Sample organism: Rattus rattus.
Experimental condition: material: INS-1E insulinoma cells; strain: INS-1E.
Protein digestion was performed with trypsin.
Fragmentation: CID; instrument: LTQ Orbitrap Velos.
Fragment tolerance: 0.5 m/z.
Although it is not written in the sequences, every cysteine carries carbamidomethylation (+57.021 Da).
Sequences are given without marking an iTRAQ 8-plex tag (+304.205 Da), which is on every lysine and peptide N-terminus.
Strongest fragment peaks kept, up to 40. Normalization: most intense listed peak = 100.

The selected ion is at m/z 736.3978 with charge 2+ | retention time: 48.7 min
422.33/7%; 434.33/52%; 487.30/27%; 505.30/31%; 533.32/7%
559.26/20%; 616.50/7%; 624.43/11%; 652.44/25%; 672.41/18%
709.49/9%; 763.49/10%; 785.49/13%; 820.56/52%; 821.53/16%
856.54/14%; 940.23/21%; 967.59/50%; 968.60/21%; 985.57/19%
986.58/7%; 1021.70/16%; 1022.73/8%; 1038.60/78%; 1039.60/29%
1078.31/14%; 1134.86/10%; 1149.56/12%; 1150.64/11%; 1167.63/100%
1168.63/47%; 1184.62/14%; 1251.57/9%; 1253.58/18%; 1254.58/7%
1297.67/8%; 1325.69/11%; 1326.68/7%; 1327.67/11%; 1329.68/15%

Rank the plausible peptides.
EAFGFEQAIR
Chance of being right: 99%

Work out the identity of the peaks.
1167.63 b8-NH3 | 1038.60 y9 | 820.56 y7 | 434.33 b1 | 967.59 y8 | 1168.63 b8-NH3 M+1 | 505.30 b2 | 1039.60 y9 M+1 | 487.30 b2-H2O or y4 | 652.44 b3 | 968.60 y8 M+1 | 985.57 b6 | 821.53 y7 M+1 | 1184.62 b8 | 856.54 b5 | 624.43 a3 | 763.49 y6 | 709.49 b4 | 1297.67 b9 | 986.58 b6 M+1 | 616.50 y5

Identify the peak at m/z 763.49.
m/z 763.49 is identified as y6, representing the last 6 residues (FEQAIR), charge 1+.

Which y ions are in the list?
y5, y6, y7, y8 and y9.

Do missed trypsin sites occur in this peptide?
Missed cleavages: none.